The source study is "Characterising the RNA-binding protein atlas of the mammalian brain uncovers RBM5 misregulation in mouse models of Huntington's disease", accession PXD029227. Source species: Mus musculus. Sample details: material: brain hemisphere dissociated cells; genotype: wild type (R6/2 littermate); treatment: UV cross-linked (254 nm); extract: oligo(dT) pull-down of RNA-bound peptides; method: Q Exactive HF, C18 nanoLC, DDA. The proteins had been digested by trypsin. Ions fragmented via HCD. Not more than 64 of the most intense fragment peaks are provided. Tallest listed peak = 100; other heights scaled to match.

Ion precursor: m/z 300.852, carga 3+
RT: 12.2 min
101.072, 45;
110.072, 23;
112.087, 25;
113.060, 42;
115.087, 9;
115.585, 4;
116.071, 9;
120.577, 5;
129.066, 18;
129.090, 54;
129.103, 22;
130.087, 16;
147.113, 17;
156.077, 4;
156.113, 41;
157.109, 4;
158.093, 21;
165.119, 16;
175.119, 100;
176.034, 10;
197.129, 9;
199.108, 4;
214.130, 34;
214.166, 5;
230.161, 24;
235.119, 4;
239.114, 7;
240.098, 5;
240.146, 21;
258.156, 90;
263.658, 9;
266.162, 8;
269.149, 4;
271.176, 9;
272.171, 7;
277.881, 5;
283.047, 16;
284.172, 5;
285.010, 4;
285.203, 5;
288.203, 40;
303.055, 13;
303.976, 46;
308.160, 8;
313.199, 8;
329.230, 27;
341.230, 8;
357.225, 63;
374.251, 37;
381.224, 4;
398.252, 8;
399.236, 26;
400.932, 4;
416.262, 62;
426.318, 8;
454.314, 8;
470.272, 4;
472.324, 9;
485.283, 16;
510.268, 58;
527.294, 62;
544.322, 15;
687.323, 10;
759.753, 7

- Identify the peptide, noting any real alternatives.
  RTVQQLR (99%)

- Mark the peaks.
  175.119 → y1
258.156 → b2
357.225 → b3
416.262 → y3
527.294 → y4-NH3
101.072 → immonium Q
288.203 → y2
329.230 → a3
399.236 → y3-NH3
112.087 → immonium R-NH3
230.161 → a2
158.093 → y1-NH3
240.146 → b2-H2O
485.283 → b4
544.322 → y4
271.176 → y2-NH3
398.252 → y3-H2O
120.577 → b2-H2O(2+)
157.109 → y1-H2O

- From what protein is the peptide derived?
  Syntaxin-17 (Stx17, Q9D0I4), residues 60 to 66; it is shared, with other genes numbering 1.

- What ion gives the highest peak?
  The annotation at m/z 175.119 is y1, which stands for the last residue (R), charge 1+.

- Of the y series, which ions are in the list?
  y1, y2, y3 and y4.

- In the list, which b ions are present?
  b2, b3 and b4.